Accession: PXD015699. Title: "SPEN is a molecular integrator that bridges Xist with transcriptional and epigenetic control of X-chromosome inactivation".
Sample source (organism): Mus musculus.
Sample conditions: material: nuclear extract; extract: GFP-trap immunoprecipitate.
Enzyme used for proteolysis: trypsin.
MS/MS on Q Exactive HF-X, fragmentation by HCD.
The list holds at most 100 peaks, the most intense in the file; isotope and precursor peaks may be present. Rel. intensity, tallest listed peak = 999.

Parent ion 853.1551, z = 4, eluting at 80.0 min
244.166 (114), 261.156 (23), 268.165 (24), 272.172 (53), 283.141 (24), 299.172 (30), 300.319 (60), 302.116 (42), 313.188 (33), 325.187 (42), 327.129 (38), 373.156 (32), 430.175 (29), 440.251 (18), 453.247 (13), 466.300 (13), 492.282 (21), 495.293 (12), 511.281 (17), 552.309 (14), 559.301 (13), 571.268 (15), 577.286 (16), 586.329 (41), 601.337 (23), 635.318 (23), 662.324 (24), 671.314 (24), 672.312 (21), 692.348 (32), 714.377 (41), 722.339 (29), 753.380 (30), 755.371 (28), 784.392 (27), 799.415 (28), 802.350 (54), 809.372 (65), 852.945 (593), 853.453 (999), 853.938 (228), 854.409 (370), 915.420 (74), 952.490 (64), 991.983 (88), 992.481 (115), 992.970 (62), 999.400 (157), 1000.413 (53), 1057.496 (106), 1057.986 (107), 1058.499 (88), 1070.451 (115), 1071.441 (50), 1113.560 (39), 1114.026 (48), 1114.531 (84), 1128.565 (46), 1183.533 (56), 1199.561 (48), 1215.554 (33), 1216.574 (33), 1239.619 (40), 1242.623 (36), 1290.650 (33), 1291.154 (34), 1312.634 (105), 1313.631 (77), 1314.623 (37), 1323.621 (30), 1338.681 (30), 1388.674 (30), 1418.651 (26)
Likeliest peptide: TFQGHTNEVNAIKWDPSGMLLASCSDDMTLK - fairly confident
Calculated mass: 3408.5788 Da; Mass error: +3.6 ppm; Intensity explained: 23%; Cleavages seen: 11 of 30; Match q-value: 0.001; Taxon: Mus musculus
Peak identities:
299.17,NAI internal
373.16,PSGM internal
492.28,y4
571.27,b5
722.34,y6
809.37,y7
991.98,b18++
992.48,b18++ isotope
999.40,y9
1057.50,b19++
1070.45,y10
1114.03,b20++
1114.53,b20++ isotope
1183.53,y11
1199.56,b11
1312.63,b12
1313.63,b12 isotope
1314.62,b12 2nd isotope